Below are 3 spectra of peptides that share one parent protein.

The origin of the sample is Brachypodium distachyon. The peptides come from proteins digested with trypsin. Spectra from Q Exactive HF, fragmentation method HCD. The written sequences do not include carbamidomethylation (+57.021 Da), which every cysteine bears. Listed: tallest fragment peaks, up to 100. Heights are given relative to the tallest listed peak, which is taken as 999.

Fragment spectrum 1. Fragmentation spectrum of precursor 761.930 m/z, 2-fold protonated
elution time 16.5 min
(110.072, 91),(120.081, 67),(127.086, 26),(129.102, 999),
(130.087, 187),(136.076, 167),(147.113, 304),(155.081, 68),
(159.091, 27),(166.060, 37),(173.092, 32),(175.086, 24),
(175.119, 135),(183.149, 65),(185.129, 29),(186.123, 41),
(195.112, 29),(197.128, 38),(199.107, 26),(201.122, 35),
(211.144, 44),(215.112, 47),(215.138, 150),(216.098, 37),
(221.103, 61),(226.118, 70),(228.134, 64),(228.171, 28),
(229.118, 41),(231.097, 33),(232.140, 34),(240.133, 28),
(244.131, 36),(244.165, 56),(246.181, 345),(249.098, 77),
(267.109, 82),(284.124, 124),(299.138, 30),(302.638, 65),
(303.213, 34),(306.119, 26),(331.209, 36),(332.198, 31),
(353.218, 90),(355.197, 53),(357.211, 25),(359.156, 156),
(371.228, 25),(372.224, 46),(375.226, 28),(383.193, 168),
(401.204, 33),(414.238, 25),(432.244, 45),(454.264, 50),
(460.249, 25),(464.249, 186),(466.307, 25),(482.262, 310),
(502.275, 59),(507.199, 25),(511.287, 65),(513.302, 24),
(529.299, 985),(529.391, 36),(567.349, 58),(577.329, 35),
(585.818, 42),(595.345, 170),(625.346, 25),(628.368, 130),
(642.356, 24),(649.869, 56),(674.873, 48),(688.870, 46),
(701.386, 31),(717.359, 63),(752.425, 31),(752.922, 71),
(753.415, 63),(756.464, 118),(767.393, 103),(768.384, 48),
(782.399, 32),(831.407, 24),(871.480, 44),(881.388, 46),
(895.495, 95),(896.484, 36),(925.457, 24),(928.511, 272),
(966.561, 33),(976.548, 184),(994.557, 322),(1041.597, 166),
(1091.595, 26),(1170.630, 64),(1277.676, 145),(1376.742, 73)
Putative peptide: (-17.03)-QLKELGDKVPGEVK, very high, 99%
Interpreted peaks: 127.086 is internal PG-CO, 129.102 is y1-H2O, 130.087 is y1-NH3, 147.113 is y1, 155.081 is internal PG, 197.128 is a2, 201.122 is internal EV-CO, 228.171 is y2-H2O, 229.118 is internal EV, 244.131 is internal DK, 246.181 is y2, 284.124 is internal PGE, 353.218 is b3, 357.211 is y3-H2O, 371.228 is internal LKE, 375.226 is y3, 383.193 is internal VPGE, 414.238 is y4-H2O, 432.244 is y4, 454.264 is a4, 464.249 is b4-H2O, 482.262 is b4, 511.287 is y5-H2O, 529.299 is y5, 567.349 is a5, 577.329 is b5-H2O, 585.818 is y11^2, 595.345 is b5, 628.368 is y6, 649.869 is y12^2, 688.870 is b13^2, 752.922 is prec-H2O^2, 753.415 is prec-NH3^2, 756.464 is y7, 767.393 is b7, 871.480 is y8, 895.495 is b8, 928.511 is y9, 966.561 is a9, 976.548 is b9-H2O, 994.557 is b9, 1041.597 is y10, 1170.630 is y11, 1277.676 is b12, 1376.742 is b13

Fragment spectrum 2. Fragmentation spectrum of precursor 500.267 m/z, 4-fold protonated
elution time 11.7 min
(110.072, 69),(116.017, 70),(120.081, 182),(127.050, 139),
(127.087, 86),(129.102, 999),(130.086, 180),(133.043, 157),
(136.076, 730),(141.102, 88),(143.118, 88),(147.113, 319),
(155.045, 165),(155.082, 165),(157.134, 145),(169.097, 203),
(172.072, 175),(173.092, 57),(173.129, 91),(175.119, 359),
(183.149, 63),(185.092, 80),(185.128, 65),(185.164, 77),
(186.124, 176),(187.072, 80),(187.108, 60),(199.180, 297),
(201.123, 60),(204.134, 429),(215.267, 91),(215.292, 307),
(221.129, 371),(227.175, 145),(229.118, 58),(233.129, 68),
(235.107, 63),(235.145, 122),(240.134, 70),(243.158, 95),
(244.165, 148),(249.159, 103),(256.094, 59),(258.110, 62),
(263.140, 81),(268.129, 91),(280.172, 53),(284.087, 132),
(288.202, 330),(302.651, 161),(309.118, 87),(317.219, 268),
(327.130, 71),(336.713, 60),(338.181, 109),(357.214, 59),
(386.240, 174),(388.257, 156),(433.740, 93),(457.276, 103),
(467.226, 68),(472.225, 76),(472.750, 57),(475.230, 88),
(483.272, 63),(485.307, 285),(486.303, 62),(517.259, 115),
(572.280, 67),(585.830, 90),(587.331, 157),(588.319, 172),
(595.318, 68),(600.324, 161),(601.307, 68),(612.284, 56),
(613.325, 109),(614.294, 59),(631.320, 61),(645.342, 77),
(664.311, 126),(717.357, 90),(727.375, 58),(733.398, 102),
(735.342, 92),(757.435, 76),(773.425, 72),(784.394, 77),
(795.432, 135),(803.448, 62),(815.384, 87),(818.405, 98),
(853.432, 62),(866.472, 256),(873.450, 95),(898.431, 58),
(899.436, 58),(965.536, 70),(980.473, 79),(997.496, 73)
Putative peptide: IIRDDNGNVKLDCPAIGK, very high, 99%
Interpreted peaks: 129.102 is y1-H2O, 130.086 is y1-NH3, 133.043 is immonium C(cam), 147.113 is y1, 186.124 is y2-H2O, 187.108 is y2-NH3, 199.180 is a2, 204.134 is y2, 227.175 is b2, 243.158 is y5^2, 317.219 is y3, 357.214 is internal KLD, 388.257 is y4, 485.307 is y5, 595.318 is b5-H2O, 613.325 is b5, 645.342 is y6, 727.375 is b6, 784.394 is b7, 873.450 is y8, 898.431 is b8, 899.436 is b8 isotope, 980.473 is b9-NH3, 997.496 is b9
Probable co-eluting peptide: GNEAYVASIKEYR/3 at m/z 500.59, with 172.072 is b2, 175.119 is y1, 338.181 is y2, 467.226 is y3, 795.432 is y6, 866.472 is y7, 965.536 is y8

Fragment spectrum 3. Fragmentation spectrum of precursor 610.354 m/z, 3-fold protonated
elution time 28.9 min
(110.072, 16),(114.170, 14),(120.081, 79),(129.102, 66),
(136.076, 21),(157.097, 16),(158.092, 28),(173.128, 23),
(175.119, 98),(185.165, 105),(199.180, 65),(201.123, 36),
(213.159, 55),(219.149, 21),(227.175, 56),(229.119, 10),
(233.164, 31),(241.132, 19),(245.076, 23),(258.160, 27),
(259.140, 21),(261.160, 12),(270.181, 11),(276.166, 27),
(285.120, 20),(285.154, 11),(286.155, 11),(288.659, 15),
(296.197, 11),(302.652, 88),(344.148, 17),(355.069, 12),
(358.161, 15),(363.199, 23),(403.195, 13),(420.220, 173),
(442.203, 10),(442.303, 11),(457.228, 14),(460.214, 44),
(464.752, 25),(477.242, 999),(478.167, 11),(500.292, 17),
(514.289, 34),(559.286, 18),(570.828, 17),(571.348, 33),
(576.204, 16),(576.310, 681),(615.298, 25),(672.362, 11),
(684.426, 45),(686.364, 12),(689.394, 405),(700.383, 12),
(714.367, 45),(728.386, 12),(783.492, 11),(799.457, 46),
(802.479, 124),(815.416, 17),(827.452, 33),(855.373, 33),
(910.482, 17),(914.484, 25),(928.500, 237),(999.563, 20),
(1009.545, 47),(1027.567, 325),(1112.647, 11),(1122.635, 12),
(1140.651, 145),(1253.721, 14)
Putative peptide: LSLKEIDEVILVGGSTR, very high, 99%
Interpreted peaks: 129.102 is internal VG-CO, 157.097 is internal VG, 158.092 is y1-NH3, 173.128 is a2, 175.119 is y1, 185.165 is internal VI-CO, 199.180 is internal IL-CO, 201.123 is b2, 213.159 is internal VI, 227.175 is internal IL, 229.119 is internal ID, 245.076 is internal DE, 258.160 is y2-H2O, 259.140 is y2-NH3, 270.181 is internal LVG, 276.166 is y2, 288.659 is y6^2, 296.197 is b3-H2O, 344.148 is internal DEV, 358.161 is internal EID, 363.199 is y3, 403.195 is y4-NH3, 420.220 is y4, 442.303 is b4, 457.228 is internal IDEV, 460.214 is y5-NH3, 464.752 is b8^2, 477.242 is y5, 514.289 is b9^2, 559.286 is y6-NH3, 570.828 is b10^2, 571.348 is b5, 576.310 is y6, 672.362 is y7-NH3, 684.426 is b6, 689.394 is y7, 799.457 is b7, 802.479 is y8, 910.482 is b8-H2O, 928.500 is b8, 1027.567 is b9, 1122.635 is b10-H2O, 1140.651 is b10

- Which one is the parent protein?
  Uncharacterized protein (LOC100825296, I1HKJ4).

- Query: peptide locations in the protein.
  IIRDDNGNVKLDCPAIGK (136-153), LSLKEIDEVILVGGSTR (369-385), QLKELGDKVPGEVK (589-602).

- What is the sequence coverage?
  The protein has 684 residues and they cover 49 of them (7%).